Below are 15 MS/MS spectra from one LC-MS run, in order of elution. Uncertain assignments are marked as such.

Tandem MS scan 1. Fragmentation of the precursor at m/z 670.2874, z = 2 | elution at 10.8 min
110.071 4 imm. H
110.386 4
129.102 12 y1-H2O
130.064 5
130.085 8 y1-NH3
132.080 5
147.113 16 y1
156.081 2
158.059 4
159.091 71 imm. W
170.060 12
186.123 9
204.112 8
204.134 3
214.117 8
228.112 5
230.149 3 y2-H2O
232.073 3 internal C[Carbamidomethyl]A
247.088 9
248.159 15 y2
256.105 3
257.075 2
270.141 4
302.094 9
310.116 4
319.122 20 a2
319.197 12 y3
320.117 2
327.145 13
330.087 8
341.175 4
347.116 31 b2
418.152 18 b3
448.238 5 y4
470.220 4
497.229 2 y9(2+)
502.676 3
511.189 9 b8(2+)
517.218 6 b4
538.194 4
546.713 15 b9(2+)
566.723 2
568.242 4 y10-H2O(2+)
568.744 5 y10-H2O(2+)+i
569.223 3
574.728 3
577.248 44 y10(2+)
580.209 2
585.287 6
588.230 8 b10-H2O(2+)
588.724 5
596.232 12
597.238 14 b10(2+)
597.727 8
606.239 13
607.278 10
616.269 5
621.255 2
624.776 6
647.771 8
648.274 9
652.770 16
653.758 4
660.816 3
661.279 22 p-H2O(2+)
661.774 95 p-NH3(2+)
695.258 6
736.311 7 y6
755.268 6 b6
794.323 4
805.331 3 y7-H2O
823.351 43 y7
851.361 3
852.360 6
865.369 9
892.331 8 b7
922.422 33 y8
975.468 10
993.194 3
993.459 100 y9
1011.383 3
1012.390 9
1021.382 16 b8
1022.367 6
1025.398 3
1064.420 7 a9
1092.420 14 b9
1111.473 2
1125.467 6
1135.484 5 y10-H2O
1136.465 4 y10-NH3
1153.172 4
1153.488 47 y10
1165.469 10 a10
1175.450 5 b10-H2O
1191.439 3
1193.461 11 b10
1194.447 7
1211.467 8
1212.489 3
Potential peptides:
  WC[Carbamidomethyl]AVSEHEATK with a sodium ion in place of a proton (+21.982 Da) (unlocalised): 90%
Taxon: Homo sapiens

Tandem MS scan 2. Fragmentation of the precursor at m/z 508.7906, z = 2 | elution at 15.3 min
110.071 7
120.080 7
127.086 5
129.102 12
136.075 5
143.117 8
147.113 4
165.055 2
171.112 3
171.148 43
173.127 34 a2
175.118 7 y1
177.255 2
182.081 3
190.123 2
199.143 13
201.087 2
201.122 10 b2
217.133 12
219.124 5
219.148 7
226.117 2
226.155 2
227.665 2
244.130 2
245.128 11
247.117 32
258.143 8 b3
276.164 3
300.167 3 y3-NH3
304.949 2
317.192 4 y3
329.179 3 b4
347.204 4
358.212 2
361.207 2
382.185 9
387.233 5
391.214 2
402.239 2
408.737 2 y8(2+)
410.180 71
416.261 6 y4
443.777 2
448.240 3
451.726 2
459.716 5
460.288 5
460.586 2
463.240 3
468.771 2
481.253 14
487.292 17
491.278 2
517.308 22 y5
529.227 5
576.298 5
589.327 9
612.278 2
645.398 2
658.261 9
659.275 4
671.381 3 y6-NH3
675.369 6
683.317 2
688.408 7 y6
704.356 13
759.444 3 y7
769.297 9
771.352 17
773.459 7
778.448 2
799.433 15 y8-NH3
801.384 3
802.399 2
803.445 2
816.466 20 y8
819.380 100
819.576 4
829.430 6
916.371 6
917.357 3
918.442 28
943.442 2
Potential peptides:
  SLGAK[Carbamyl]TVAAR: 90%
Taxon: Homo sapiens | Order not shown by the fragments: S1-L2

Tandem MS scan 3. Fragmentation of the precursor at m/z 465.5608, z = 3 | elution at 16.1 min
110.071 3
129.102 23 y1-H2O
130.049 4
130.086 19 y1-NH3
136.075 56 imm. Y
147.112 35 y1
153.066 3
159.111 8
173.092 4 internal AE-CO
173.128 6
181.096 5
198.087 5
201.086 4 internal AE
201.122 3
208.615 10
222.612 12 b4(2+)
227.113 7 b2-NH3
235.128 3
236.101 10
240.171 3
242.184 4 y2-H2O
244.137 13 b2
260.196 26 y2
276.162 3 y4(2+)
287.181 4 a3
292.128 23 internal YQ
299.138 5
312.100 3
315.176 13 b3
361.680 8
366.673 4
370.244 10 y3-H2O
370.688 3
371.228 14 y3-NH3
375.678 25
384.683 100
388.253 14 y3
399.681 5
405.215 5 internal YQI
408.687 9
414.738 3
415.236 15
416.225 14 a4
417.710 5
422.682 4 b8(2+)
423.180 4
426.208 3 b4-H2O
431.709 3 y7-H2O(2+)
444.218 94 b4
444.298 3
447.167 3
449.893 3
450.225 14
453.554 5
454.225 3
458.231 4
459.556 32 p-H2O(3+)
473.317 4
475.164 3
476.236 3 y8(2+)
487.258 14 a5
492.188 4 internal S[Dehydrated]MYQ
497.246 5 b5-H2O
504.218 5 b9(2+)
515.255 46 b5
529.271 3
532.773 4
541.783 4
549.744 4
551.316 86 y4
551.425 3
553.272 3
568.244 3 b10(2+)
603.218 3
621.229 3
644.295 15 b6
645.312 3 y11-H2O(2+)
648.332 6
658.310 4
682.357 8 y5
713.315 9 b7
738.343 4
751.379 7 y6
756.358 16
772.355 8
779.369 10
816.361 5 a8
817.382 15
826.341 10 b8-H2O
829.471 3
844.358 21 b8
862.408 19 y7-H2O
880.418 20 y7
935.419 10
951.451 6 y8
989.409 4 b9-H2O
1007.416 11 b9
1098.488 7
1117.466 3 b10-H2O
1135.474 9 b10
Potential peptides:
  SRAEAES[Dehydrated]MYQIK: 90%
Taxon: Homo sapiens | Order not shown by the fragments: S1-R2

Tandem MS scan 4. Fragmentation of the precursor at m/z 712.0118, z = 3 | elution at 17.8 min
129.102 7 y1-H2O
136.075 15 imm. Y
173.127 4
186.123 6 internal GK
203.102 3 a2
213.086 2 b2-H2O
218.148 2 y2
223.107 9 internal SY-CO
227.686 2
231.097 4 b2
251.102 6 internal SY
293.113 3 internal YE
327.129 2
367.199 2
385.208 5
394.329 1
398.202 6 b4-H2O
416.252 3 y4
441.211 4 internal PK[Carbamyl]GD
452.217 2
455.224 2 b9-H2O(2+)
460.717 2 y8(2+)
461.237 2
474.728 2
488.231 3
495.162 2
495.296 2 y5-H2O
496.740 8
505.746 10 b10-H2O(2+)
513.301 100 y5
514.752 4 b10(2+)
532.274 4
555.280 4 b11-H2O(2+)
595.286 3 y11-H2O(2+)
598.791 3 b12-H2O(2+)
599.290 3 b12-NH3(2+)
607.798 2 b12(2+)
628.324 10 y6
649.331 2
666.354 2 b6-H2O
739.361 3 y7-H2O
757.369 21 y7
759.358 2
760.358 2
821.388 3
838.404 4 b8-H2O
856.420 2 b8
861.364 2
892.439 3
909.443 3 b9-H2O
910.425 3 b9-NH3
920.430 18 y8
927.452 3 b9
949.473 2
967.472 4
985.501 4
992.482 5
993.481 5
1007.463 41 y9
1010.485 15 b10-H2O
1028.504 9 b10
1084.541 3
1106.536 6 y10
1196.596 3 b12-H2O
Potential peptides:
  ETGKPK[Carbamyl]GDATVSYEDPPTAK: 70%
  ETGK[Carbamyl]PKGDATVSYEDPPTAK: 15%
Taxon: Homo sapiens

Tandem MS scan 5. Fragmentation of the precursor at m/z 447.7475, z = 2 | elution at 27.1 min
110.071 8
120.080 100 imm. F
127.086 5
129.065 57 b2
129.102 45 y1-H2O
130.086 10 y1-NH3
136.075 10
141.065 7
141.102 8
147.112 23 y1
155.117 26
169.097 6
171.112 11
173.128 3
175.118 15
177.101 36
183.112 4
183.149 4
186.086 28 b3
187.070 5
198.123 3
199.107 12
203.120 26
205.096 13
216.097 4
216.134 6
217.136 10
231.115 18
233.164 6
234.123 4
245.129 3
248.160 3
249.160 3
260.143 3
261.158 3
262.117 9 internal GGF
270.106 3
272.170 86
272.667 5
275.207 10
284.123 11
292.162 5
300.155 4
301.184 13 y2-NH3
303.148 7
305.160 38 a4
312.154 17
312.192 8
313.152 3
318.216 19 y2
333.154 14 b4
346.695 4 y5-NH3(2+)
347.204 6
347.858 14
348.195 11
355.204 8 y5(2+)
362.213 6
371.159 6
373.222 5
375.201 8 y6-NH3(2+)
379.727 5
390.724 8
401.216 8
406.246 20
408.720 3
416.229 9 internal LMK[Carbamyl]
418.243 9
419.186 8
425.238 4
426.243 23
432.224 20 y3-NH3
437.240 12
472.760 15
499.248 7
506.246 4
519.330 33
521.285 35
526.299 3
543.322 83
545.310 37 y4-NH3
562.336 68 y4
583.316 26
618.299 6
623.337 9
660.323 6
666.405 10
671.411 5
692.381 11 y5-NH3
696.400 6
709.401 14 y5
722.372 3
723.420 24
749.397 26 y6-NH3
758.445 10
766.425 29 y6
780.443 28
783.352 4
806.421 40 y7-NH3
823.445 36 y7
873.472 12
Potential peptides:
  AGGFLMK[Carbamyl]K: 80%

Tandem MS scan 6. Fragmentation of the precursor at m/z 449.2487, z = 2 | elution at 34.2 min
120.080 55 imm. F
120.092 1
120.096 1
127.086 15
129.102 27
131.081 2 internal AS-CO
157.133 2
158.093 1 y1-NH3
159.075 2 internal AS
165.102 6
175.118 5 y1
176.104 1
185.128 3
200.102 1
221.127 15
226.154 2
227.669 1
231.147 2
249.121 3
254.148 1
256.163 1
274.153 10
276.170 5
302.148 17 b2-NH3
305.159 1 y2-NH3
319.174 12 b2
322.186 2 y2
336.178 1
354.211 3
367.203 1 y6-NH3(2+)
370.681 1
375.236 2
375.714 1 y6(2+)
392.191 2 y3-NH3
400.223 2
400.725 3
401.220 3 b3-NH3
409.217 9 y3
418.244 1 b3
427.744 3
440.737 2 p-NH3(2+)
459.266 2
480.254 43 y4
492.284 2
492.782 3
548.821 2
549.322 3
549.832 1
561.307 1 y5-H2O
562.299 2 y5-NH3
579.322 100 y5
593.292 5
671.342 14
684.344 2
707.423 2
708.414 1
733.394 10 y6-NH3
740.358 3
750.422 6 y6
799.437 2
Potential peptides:
  FK[Carbamyl]VASFR: 90%
Taxon: Homo sapiens | Order not shown by the fragments: none

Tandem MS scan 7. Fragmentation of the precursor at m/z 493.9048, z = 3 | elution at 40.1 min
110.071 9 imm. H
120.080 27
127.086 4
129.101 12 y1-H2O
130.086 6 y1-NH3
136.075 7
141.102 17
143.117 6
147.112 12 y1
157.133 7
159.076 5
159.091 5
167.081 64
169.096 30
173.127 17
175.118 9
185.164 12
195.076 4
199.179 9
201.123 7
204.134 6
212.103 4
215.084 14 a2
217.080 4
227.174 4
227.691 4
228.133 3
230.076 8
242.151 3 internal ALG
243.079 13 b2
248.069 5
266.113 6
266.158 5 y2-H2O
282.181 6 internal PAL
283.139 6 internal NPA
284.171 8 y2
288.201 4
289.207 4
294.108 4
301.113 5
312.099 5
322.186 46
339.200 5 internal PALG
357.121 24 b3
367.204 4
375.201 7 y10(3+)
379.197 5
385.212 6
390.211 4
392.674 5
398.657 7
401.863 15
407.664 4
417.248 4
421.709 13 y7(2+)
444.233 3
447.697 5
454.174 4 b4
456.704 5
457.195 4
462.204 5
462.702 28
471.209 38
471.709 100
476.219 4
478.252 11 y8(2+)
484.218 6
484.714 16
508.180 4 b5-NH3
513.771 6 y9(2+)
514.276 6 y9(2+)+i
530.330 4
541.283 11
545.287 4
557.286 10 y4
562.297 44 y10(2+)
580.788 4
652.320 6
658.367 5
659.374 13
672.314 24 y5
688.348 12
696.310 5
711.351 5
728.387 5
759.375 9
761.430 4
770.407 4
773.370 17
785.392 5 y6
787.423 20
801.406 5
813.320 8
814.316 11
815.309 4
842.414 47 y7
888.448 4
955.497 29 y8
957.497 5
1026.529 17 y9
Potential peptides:
  [Glu->pyro-Glu]-EMNPALGIDC[Carbamidomethyl]LHK: 70%

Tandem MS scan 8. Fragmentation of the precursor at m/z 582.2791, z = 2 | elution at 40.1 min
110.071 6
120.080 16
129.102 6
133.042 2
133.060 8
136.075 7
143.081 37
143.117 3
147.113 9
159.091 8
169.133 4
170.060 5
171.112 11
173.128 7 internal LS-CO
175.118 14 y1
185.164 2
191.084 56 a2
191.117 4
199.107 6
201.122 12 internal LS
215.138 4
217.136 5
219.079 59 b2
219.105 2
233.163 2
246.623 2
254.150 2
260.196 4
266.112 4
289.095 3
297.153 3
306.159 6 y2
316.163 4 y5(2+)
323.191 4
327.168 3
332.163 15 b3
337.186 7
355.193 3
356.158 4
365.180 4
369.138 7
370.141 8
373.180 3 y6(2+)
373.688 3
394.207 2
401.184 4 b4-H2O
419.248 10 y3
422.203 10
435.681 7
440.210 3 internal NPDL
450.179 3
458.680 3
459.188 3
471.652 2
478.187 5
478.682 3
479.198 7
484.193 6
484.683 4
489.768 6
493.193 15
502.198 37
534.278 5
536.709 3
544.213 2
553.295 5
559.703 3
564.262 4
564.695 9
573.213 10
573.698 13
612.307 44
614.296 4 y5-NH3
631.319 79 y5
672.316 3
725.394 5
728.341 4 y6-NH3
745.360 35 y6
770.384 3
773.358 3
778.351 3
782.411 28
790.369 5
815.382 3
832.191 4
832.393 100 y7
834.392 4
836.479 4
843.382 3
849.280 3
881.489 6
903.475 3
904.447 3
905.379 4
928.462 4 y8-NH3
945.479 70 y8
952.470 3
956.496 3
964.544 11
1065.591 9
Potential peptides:
  SMLSNPDLMR: 99%
Order not shown by the fragments: S1-M2, P6-D7

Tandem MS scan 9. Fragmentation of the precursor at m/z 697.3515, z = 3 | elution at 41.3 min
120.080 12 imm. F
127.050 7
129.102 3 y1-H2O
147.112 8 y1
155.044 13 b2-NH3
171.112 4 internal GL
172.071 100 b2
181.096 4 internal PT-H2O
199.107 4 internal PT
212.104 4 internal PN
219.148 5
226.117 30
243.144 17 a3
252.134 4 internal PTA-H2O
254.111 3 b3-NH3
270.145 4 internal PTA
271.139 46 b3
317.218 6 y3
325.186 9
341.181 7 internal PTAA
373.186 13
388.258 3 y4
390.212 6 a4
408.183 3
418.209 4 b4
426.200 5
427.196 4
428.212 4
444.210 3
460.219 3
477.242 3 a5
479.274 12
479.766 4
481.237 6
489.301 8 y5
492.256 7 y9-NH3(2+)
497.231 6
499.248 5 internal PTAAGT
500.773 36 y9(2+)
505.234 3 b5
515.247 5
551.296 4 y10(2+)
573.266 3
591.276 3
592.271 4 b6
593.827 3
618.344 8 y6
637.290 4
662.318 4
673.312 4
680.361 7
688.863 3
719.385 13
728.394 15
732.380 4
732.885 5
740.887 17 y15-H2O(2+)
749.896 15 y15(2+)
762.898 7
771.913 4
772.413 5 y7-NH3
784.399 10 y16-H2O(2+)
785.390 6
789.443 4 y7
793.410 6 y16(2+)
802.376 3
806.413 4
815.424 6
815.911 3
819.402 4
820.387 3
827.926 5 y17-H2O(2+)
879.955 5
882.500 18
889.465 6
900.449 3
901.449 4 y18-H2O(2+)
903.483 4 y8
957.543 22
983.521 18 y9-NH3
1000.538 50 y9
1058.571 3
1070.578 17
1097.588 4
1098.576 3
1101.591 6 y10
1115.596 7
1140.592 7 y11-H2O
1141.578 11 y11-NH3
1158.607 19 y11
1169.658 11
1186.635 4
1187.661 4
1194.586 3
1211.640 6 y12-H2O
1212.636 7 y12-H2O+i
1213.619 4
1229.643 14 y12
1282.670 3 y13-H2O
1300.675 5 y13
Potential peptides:
  GNVFSSPTAAGTPNK[Carbamyl]ETAGLK: 90%
Taxon: Homo sapiens | Order not shown by the fragments: G1-N2, P7-T8, G19-L20

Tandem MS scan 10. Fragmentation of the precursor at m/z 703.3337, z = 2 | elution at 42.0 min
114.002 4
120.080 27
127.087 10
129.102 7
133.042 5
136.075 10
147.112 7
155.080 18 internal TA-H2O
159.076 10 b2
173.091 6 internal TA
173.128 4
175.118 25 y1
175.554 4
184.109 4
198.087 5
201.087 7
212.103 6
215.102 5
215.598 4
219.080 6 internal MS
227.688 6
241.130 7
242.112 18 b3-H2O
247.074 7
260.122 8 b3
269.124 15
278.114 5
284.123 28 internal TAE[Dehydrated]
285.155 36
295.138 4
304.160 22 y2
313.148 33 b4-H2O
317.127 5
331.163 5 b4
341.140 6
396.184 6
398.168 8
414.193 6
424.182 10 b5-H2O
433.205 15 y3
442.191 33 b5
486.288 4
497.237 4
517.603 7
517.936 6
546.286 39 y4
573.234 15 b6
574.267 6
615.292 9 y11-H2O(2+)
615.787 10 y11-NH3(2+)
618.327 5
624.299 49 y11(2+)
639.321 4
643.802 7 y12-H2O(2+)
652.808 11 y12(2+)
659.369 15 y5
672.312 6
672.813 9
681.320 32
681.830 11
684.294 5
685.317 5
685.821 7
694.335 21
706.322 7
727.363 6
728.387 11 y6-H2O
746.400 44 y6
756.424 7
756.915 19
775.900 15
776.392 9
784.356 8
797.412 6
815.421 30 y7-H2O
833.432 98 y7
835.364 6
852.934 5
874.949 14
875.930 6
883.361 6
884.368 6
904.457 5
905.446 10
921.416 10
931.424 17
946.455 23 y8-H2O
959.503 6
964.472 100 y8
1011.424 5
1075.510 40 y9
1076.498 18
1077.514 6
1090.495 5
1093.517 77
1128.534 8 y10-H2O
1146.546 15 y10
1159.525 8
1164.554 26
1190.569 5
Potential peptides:
  TGTAE[Dehydrated]MSSILEER: 70%
  TGT[Dehydrated]AEMSSILEER: 10%
Taxon: Homo sapiens

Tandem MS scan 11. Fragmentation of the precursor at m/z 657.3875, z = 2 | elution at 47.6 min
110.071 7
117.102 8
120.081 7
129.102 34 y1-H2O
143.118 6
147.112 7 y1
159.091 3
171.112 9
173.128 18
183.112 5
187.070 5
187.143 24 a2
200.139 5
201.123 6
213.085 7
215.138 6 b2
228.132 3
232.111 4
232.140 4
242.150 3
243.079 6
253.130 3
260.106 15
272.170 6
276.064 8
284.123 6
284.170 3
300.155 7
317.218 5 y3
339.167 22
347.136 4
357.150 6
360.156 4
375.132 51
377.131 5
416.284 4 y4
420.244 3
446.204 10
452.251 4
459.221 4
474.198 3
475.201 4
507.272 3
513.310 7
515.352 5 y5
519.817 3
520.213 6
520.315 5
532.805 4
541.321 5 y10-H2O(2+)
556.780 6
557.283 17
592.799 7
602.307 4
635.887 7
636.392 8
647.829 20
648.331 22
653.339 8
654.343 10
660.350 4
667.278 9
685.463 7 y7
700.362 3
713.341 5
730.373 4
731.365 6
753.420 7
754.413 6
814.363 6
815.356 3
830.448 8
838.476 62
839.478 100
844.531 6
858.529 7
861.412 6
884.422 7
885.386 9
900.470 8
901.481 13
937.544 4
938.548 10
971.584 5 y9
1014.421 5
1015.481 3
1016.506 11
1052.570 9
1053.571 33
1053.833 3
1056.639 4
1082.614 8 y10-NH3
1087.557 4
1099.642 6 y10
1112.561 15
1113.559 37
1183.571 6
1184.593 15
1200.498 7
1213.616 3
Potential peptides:
  TIQDK[Carbamyl]GIVVGIK: 40%

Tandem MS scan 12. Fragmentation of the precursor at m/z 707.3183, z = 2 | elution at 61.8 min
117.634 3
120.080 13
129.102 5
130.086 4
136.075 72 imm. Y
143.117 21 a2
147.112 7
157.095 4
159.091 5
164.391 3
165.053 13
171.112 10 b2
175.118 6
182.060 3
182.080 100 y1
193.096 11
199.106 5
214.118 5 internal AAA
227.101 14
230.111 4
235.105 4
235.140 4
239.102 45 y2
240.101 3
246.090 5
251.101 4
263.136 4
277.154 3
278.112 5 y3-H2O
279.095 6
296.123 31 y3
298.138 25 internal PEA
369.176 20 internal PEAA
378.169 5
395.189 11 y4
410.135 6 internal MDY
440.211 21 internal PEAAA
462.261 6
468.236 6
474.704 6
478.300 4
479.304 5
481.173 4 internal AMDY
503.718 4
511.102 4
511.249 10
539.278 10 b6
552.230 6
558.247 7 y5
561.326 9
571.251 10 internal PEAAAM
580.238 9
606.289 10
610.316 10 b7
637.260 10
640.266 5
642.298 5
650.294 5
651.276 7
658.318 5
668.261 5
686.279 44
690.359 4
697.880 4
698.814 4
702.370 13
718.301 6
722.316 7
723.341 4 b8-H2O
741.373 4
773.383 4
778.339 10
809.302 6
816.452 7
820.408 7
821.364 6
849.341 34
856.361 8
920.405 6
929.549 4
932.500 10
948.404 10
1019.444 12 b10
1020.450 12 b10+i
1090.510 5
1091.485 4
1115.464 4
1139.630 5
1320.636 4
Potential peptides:
  AVPEAAAMDYVGGY: 99%
Taxon: Homo sapiens | Order not shown by the fragments: A1-V2, P3-A6, M8-D9

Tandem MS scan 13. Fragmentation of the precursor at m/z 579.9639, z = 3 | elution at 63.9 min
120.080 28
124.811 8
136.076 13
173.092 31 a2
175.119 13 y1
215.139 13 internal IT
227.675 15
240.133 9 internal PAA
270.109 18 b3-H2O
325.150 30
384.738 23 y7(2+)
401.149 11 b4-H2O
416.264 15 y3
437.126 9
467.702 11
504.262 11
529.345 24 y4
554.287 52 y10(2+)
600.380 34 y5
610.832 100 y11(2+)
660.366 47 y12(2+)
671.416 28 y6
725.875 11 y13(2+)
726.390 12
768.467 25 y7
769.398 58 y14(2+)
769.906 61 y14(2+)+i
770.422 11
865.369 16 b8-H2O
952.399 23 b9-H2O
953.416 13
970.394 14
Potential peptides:
  EASMVITESPAALQLR plus a sodium ion in place of a proton (+21.982 Da), site not determined: 90%
Taxon: Homo sapiens

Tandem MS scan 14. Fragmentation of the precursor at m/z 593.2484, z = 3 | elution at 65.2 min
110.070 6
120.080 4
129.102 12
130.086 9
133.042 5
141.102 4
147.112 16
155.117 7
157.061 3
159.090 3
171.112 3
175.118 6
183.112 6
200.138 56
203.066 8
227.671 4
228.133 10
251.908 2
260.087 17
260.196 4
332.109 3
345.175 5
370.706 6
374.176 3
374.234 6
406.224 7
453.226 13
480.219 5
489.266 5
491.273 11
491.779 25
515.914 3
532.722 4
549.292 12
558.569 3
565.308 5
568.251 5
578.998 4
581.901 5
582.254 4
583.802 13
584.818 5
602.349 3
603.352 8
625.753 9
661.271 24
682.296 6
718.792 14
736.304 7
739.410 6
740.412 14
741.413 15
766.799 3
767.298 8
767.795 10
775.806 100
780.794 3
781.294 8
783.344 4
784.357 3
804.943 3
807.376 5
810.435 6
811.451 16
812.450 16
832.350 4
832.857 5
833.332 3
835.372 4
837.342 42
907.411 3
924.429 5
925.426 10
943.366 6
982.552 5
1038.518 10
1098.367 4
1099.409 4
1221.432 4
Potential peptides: no peptide assigned

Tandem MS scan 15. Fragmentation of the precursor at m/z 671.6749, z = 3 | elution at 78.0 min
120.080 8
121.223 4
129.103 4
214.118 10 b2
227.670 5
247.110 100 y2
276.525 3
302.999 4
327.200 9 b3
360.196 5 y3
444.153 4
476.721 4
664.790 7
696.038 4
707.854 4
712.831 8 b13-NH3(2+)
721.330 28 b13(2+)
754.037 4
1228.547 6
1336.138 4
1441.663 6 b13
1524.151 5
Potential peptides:
  VNLIGEHTDYNQGLVLPM: 85%
Taxon: Homo sapiens | Order not shown by the fragments: V1-N2, I4-G13, L14-V15, P17-M18

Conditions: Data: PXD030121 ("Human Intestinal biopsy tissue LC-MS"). The sample was sourced from Homo sapiens. Sample conditions: material: colon biopsy tissue; clinical group: severe ulcerative colitis; treatment: none (no infliximab history). Protein digestion was performed with trypsin. The mass spectrometer used was Orbitrap Exploris 480, with HCD as the fragmentation method.